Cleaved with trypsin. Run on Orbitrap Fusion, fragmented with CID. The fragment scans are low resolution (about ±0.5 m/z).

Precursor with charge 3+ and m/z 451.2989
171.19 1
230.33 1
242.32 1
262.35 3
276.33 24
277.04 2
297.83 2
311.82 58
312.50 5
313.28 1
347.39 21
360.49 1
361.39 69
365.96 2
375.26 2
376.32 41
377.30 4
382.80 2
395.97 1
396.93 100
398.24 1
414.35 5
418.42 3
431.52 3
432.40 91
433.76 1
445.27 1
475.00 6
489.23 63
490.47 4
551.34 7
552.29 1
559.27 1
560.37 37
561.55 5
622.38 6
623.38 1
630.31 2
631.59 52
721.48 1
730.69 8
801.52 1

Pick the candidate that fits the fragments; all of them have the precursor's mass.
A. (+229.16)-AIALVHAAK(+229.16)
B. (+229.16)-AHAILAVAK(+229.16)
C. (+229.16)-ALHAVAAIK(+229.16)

Answer: C

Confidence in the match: very strong
Interpreted peaks: 276.33 -> b(3)²⁺; 311.82 -> b(4)²⁺; 361.39 -> b(5)²⁺; 376.32 -> y(1); 377.30 -> y(1) isotope; 396.93 -> b(6)²⁺; 414.35 -> b(2); 432.40 -> b(7)²⁺; 489.23 -> b(8)²⁺ or y(2); 551.34 -> b(3); 552.29 -> b(3) isotope; 560.37 -> y(3); 561.55 -> y(3) isotope; 622.38 -> b(4); 623.38 -> b(4) isotope; 631.59 -> y(4); 721.48 -> b(5); 801.52 -> y(6)